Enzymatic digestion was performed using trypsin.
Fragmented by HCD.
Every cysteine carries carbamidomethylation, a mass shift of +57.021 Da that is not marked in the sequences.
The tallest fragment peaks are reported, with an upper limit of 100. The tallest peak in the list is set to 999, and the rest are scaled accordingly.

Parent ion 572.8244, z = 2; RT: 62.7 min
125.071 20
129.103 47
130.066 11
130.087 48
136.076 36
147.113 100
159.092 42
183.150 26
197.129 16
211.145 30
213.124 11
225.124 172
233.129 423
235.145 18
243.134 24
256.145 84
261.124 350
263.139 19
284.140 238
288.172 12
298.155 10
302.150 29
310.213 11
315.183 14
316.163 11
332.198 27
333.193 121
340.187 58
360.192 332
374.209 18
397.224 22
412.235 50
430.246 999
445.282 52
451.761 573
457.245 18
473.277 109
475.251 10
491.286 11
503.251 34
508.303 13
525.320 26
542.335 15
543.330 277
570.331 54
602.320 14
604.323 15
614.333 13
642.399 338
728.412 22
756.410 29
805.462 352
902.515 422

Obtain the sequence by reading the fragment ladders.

Neutral precursor mass: 1143.634 Da, from m/z 572.8244 at charge 2+.

y series, reading in from the C-terminus, initial value water plus a proton (19.018):
y1 147.113: +128.095 = K
y2 333.193: +186.080 = W
y3 430.246: +97.053 = P
y4 543.330: +113.084 = L/I
y5 642.399: +99.069 = V
y6 805.462: +163.063 = Y
y7 902.515: +97.053 = P
Interval from the last y ion to the full peptide (MH+): 242.13 = a gap (could be E + L/I, or K + N, in either order)

Stepping through the b ions from the N-terminus, beginning from a proton (1.007):
b2 243.134: +242.127 = a gap (could be E + L/I, or K + N, in either order)
b3 340.187: +97.053 = P
b4 503.251: +163.064 = Y
b5 602.320: +99.069 = V

The steps fix [242.127]PYVLPWK, where a mass stands for residues that they leave open. L = Leu or Ile.

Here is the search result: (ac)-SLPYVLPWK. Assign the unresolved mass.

(ac)-SL weighs 242.127, for the gap of 242.127.
Peptide mass: 1143.633 Da (calculated).

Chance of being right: 99%
Assignments:
ion	m/z
y1-H2O	129.103
y1-NH3	130.087
imm Y	136.076
y1	147.113
imm W	159.092
int LP-CO	183.150
int LP	211.145
b2-H2O	225.124
int PY-CO	233.129
int YV-CO	235.145
b2	243.134
int PW-CO	256.145
int PY	261.124
int YV	263.139
int PW	284.140
int VLP	310.213
y2-H2O	315.183
y2-NH3	316.163
y2	333.193
b3	340.187
int PYV	360.192
int LPY	374.209
int LPW	397.224
y3-H2O	412.235
y3	430.246
y7++	451.761
int LPYV	473.277
b4	503.251
y8++	508.303
y4-H2O	525.320
y4	543.330
int PYVLP	570.331
b5	602.320
y5	642.399
int PYVLPW	756.410
y6	805.462
y7	902.515